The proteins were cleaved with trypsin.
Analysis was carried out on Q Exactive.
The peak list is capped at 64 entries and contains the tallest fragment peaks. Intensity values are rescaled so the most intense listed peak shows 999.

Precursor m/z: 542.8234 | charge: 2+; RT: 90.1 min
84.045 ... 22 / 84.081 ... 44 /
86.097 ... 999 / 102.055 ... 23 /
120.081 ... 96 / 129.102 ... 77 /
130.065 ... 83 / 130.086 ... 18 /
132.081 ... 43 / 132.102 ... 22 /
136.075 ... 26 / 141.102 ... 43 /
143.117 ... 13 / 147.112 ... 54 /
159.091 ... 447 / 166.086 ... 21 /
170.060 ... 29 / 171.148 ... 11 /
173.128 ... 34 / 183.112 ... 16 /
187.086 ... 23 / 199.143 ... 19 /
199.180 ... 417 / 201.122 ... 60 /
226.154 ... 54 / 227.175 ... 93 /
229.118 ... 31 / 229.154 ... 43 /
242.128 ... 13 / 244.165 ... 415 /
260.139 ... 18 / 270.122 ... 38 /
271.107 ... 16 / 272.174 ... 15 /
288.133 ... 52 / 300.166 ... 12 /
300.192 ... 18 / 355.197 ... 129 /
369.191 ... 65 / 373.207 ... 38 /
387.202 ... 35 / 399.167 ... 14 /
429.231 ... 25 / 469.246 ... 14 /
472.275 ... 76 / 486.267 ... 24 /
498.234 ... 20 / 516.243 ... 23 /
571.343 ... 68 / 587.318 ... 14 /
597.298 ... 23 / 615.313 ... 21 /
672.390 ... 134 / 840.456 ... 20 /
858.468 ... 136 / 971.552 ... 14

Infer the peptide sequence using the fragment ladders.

The neutral mass is 1083.632 Da for the 2+ precursor at m/z 542.8234.

The y ladder begins at 19.018 (water plus a proton) and is read from the C-terminus:
y1 147.112: +128.094 = K
y2 244.165: +97.053 = P
y3 373.207: +129.042 = E
y4 472.275: +99.068 = V
y5 571.343: +99.068 = V
y6 672.390: +101.047 = T
y7 858.468: +186.078 = W
y8 971.552: +113.084 = L/I
Delta mass, final y ion to intact peptide (MH+): 113.09 = L/I

LLWTVVEPK matches; calculated mass 1083.633 Da. The masses do not tell L from I, so that choice is not read from the ladders.

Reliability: 99%
Peak annotations:
  147.112 y1
  244.165 y2
  373.207 y3
  472.275 y4
  571.343 y5
  672.390 y6
  858.468 y7
  971.552 y8
  227.175 b2
  129.102 y1-H2O
  130.086 y1-NH3
  226.154 y2-H2O
  355.197 y3-H2O
  840.456 y7-H2O
  199.180 a2
  171.148 int(VV-CO)
  173.128 int(TV-CO)
  183.112 int(TV-H2O)
  199.143 int(VV)
  201.122 int(TV)
  229.118 int(VE)
  260.139 int(WT-CO)
  270.122 int(WT-H2O)
  288.133 int(WT)
  300.192 int(TVV)
  369.191 int(WTV-H2O)
  387.202 int(WTV)
  429.231 int(TVVE)
  486.267 int(WTVV)
  84.045 imm(E-H2O)
  84.081 imm(K-NH3)
  86.097 imm(L/I)
  102.055 imm(E)
  159.091 imm(W)